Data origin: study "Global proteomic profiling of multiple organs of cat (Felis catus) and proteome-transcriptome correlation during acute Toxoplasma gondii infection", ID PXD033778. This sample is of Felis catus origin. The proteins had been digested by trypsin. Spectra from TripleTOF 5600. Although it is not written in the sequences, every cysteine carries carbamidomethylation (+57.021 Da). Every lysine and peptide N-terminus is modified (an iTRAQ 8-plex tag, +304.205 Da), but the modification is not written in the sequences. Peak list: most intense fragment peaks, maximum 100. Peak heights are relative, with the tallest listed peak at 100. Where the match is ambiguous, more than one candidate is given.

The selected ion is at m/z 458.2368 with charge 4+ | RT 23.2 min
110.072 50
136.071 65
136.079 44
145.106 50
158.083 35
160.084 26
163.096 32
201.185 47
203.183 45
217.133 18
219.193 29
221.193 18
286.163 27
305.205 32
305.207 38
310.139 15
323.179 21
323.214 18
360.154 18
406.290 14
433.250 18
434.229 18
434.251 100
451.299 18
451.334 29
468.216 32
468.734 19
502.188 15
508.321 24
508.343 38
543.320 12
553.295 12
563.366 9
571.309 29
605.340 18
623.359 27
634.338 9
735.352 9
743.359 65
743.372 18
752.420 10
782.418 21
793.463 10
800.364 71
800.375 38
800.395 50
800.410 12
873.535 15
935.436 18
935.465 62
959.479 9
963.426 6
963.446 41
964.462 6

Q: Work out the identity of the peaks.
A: [(508.343, "y2 +GK"), (623.359, "y3 +D"), (434.251, "b1 +E"), (571.309, "b2 +H"), (286.163, "b2^2"), (743.359, "b4 +GD"), (800.375, "b5 +G"), (963.446, "b6 +Y"), (605.340, "y3-18"), (752.420, "y4-18"), (553.295, "b2-18"), (543.320, "a2"), (360.154, "PFD internal"), (110.072, "imm H")]

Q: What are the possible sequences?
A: EHGDGYPFDGK (prob. 0.99)

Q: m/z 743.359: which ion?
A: The annotation at m/z 743.359 is b4, which stands for the first 4 residues (EHGD), charge 1+.